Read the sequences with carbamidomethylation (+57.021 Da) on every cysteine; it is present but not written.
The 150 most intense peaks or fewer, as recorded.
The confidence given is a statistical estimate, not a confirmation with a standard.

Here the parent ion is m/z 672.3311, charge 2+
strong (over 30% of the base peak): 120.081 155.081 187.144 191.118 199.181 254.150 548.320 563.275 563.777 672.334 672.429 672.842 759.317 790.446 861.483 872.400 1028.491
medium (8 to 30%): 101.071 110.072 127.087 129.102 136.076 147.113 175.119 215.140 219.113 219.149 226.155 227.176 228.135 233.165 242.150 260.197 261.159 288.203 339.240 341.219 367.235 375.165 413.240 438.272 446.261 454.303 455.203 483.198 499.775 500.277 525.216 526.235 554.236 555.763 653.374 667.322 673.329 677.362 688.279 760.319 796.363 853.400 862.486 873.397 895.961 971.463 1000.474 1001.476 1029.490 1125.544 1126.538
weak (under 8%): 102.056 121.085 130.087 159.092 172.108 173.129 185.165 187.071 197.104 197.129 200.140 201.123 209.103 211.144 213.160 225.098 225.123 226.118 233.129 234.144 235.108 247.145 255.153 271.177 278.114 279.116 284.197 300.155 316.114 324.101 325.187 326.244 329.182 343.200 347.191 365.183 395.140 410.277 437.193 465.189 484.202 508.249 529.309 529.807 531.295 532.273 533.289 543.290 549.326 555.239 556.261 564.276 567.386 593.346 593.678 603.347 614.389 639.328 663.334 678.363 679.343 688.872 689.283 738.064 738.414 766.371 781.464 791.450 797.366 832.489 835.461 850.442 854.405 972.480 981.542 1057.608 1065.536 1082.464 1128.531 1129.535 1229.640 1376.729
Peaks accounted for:
563.275	y10²⁺
120.081	imm(F)
254.150	internal PGV
191.118	a2
872.400	y7
759.317	y6
563.777	y10²⁺ isotope
1028.491	y9
136.076	imm(Y)
1125.544	y10
688.279	y5
129.102	y1-H2O
147.113	y1
367.235	internal PGVL
873.397	y7 isotope
525.216	y4
341.219	internal GVLA
219.113	b2
1029.490	y9 isotope
971.463	y8
438.272	internal PGVLA
760.319	y6 isotope
1126.538	y10 isotope
234.144	y2
365.183	y3
130.087	y1-NH3
689.283	y5 isotope
121.085	imm(F) isotope
255.153	internal PGV isotope
395.140	internal AYC
564.276	y10²⁺ 2nd isotope
Leading candidate: AFPGVLAYCMSK 99%
PTMs: only the fixed ones | Molecular formula: C61H94N14O16S2 | Error: +4.7 ppm | Bond coverage: 10 of 11 | Precursor neutral mass: 1342.648 Da | Order not shown by the fragments: A1-F2
Likely co-fragmented peptide: LIGEEVFFTAEKPPNAVR [z=3] - y1 175.119, b2 227.176, b3 284.197, b4 413.240, y6 653.374, y7 781.464, y9 981.542, y12 1376.729

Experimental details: Organism(s): Psylliodes chrysocephalus. Whole bodies of four females pooled, urea/thiourea extraction, chloroform/methanol precipitation, trypsin digestion in RapiGest, C18 StageTip cleanup; nano-LC reversed phase on Q Exactive HF, data-dependent top-10 HCD, label-free quantification in MaxQuant. Conditions of this sample: material: whole body, adult females (pool of 4). Peptides were generated by digestion with trypsin. Precursor fragmentation: HCD.